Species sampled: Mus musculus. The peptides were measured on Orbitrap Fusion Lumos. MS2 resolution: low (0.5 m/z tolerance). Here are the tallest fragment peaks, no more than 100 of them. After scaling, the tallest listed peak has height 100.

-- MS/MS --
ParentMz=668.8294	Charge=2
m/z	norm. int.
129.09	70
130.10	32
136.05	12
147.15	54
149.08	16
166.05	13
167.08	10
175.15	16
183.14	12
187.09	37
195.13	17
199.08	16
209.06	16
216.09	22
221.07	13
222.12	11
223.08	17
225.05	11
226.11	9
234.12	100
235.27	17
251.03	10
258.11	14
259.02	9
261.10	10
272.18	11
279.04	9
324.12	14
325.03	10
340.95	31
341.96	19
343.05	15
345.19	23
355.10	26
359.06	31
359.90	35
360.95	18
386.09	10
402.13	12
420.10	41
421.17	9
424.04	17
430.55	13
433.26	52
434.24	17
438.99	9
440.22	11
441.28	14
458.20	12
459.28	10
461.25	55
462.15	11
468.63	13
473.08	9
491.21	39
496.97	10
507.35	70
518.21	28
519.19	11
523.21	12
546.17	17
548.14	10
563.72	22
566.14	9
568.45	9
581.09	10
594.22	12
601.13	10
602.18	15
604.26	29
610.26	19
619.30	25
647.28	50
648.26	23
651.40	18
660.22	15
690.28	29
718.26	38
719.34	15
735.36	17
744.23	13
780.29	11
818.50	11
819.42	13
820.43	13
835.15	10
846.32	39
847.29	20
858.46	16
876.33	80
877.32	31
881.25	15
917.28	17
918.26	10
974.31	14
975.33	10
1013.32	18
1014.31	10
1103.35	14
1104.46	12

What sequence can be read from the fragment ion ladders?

Given a precursor m/z of 668.8294 and a charge of 2+, the neutral mass equals 1335.644 Da.

y ions: C-terminus first, starting mass water plus a proton (19.018):
y1 147.15: +128.13 = K/Q
y2 234.12: +86.97 = S
y ion 420.10: +185.98 = possibly W, or A + D, or E + G, or S + V
y ion 491.21: +71.11 = A
y ion 619.30: +128.09 = K/Q
y ion 690.28: +70.98 = A
y ion 819.42: +129.14 = E
y ion 876.33: +56.91 = G
y ion 1013.32: +136.99 = H
Intact peptide (MH+) less the final y ion: 323.33 = possibly H + W

The b series goes from the N-terminus, and its starting value is a proton (1.007):
b ion 324.12: +323.11 = possibly H + W
b ion 461.25: +137.13 = H
b ion 518.21: +56.96 = G
b ion 647.28: +129.07 = E
b ion 718.26: +70.98 = A
b ion 846.32: +128.06 = K/Q

These steps get as far as (323.11 Da)HGEA(K/Q)A(185.98 Da)S(K/Q), leaving the gaps open.

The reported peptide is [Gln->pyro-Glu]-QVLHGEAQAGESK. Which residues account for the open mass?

The gap of 323.11 is [Gln->pyro-Glu]-QVL, calculated 323.185.
The gap of 185.98 is GE, calculated 186.064.
Calculated mass 1335.642 Da; observed 1335.644 Da.

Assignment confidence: 99%
What each peak is: y2 at 234.12 | y9 at 876.33 | y10++ at 507.35 | y1-H2O at 129.09 | b4 at 461.25 | y1 at 147.15 | b6 at 647.28 | y4 at 420.10 | y5 at 491.21 | b8 at 846.32 | b7 at 718.26 | b7++ at 359.90 | y9 iso1 at 877.32 | y7 at 690.28 | b5 at 518.21 | y6 at 619.30 | b6 iso1 at 648.26 | y2-H2O at 216.09 | y11++ at 563.72 | b8 iso1 at 847.29 | y10 at 1013.32 | b7 iso1 at 719.34 | b3 at 324.12 | y8 at 819.42 | a2 at 183.14 | y4-H2O at 402.13 | b4 iso1 at 462.15 | b5 iso1 at 519.19 | y10 iso1 at 1014.31 | y4 iso1 at 421.17